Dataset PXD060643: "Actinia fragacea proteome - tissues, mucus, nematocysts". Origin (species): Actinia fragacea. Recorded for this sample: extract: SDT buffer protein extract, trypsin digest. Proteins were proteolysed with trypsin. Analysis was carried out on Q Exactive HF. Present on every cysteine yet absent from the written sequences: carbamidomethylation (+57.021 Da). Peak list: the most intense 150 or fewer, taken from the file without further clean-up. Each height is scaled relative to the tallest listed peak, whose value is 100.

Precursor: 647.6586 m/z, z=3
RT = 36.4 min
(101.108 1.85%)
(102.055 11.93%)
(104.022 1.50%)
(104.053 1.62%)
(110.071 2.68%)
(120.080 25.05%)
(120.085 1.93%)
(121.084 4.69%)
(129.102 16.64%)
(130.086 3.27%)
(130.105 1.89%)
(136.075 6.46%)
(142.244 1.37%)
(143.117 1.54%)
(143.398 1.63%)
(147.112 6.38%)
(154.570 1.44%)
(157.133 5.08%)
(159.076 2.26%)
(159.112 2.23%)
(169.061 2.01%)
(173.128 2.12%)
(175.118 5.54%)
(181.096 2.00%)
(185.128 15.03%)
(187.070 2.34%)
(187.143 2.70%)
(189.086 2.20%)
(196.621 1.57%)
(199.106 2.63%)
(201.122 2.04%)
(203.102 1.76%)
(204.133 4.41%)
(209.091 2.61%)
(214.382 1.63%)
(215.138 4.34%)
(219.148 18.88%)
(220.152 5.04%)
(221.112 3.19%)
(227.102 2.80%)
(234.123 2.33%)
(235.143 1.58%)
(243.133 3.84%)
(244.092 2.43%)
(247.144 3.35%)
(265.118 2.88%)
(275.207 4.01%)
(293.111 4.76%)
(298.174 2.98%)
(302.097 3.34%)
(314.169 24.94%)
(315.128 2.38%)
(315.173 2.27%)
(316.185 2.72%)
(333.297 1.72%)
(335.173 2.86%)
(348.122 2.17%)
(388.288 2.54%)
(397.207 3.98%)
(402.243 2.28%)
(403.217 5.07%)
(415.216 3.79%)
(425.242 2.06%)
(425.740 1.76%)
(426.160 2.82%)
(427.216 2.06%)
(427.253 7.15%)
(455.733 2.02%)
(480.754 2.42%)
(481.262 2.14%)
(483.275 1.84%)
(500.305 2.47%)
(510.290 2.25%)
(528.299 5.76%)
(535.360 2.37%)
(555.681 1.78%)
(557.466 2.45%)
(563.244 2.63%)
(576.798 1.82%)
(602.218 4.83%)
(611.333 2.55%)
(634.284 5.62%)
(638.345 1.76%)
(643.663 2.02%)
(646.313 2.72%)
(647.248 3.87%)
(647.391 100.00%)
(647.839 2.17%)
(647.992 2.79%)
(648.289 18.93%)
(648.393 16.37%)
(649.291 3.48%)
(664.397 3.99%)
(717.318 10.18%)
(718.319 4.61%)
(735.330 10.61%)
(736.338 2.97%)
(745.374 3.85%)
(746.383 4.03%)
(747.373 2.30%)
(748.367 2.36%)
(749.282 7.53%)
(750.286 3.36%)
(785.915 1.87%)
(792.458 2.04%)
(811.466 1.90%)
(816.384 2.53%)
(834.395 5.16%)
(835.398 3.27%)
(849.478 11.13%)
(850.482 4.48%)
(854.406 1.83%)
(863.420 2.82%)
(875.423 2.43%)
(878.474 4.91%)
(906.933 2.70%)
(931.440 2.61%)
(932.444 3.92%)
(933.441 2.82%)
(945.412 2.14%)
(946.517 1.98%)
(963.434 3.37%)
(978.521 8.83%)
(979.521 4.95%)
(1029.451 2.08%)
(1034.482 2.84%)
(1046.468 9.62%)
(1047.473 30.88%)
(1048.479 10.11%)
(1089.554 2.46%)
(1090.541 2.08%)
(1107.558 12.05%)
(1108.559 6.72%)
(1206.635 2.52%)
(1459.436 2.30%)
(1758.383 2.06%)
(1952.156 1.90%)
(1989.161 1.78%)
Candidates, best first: no confident match